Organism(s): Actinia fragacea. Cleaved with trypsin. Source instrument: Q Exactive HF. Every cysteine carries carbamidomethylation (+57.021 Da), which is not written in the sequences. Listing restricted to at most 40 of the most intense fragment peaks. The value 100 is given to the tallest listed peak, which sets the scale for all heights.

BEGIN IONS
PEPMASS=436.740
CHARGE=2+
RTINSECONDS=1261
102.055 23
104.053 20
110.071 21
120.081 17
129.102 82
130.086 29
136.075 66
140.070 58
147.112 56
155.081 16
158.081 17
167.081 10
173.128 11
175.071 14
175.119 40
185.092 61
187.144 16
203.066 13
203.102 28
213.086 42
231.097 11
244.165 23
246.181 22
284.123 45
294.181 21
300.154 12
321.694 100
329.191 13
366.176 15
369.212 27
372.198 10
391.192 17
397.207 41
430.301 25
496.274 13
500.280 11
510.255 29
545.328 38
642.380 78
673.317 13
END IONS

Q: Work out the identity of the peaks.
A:
147.112	y1
246.181	y2
430.301	y4
545.328	y5
642.380	y6
321.694	y6^2
231.097	b2
129.102	y1-H2O
130.086	y1-NH3
213.086	b2-H2O
102.055	a1
203.102	a2
300.154	a3
284.123	internal PDA
397.207	internal PDAI
496.274	internal PDAIV

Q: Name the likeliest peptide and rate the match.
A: ETPDAIVK
Confidence in the match: 99%

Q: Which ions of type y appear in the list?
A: y1, y2, y4, y5 and y6.

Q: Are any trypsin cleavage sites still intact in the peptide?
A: It has none.

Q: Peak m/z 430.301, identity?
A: m/z 430.301, ion y4, the last 4 residues (AIVK), charge 1+.

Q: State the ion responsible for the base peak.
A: At m/z 321.694: y6^2, corresponding to the last 6 residues (PDAIVK), charge 2+.